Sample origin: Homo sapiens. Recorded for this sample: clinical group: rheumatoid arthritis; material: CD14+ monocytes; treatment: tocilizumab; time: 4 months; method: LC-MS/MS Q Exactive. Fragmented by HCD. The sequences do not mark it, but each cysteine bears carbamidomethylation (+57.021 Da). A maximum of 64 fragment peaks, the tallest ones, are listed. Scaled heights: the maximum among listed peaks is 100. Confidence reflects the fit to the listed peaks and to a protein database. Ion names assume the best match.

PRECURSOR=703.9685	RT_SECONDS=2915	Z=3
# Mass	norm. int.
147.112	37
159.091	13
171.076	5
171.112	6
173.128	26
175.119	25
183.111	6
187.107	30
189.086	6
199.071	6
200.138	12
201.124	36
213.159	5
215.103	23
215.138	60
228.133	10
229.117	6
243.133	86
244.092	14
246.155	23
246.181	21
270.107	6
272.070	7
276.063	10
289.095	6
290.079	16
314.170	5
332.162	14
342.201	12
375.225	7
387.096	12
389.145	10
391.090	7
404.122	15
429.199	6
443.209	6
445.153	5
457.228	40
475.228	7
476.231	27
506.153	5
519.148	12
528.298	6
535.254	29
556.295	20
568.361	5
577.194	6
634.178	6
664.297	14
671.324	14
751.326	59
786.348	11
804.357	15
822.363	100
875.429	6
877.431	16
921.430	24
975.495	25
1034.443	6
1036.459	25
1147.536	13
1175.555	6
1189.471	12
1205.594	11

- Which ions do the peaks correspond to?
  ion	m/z
y1	147.112
int(VA)	171.112
int(VD-CO)	187.107
int(EV-CO)	201.124
int(VD)	215.103
a2	215.138
int(EV)	229.117
b2	243.133
int(QD)	244.092
y2	246.181
int(EC-H2O)	272.070
int(DC)	276.063
int(CQ)	289.095
int(EC)	290.079
int(VDV)	314.170
b3	342.201
y3	375.225
int(CEV)	389.145
int(DDC)	391.090
int(DCQ)	404.122
int(VDVD)	429.199
int(EVDV)	443.209
int(DVDD)	445.153
b4	457.228
int(SECE)	506.153
int(DDCQ)	519.148
a5	528.298
y4	535.254
b5	556.295
y5	664.297
b6	671.324
y6	751.326
b7	786.348
y7-H2O	804.357
y7	822.363
y8	921.430
y9	1036.459
b10	1189.471

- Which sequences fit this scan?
  LEVDVDDCQDVASECEVK
Chance of being right: 99%

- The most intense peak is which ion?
  m/z 822.363 = y7; the last 7 residues (ASECEVK), charge 1+.

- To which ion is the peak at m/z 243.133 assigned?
  Ion b2 is the peak at m/z 243.133: the first 2 residues (LE), charge 1+.

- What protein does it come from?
  Thioredoxin (TXN, P10599), residues 55 to 72.